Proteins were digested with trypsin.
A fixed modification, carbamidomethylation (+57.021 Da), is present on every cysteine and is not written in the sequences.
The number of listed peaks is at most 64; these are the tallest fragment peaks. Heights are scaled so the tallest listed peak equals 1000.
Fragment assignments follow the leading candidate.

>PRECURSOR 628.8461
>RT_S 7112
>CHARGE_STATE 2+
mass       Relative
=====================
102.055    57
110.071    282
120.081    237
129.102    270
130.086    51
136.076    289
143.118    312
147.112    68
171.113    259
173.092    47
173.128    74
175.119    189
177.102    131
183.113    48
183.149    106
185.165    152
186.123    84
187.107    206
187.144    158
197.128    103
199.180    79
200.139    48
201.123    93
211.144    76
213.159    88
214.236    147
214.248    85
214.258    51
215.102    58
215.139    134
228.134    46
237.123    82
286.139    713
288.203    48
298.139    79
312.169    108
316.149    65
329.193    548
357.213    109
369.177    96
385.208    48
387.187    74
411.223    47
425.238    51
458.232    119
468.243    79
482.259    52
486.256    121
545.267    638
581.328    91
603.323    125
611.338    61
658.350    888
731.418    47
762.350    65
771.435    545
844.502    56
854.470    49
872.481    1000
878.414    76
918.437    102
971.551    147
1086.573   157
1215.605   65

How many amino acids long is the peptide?
It contains 12 residues.

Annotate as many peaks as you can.
| m/z | ion |
|---|---|
| 175.119 | y(1) +R |
| 329.193 | y(3) +PG |
| 458.232 | y(4) +E |
| 545.267 | y(5) +S |
| 658.350 | y(6) +L |
| 771.435 | y(7) +I |
| 872.481 | y(8) +T |
| 971.551 | y(9) +V |
| 1086.573 | y(10) +D |
| 171.113 | b(2) +GL |
| 286.139 | b(3) +D |
| 385.208 | b(4) +V |
| 486.256 | b(5) +T |
| 312.169 | y(3)-NH3 |
| 854.470 | y(8)-H2O |
| 468.243 | b(5)-H2O |
| 581.328 | b(6)-H2O |
| 143.118 | a(2) |
| 357.213 | a(4) |
| 173.128 | internal VT-CO |
| 183.113 | internal VT-H2O |
| 187.107 | internal DV-CO |
| 187.144 | internal TI-CO |
| 197.128 | internal TI-H2O |
| 201.123 | internal VT |
| 215.102 | internal DV |
| 215.139 | internal TI |
| 298.139 | internal DVT-H2O |
| 316.149 | internal DVT |
| 102.055 | immonium E |

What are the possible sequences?
GLDVTILSEPGR
Estimated confidence: 0.99

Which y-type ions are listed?
y1, y3, y4, y5, y6, y7, y8, y9 and y10.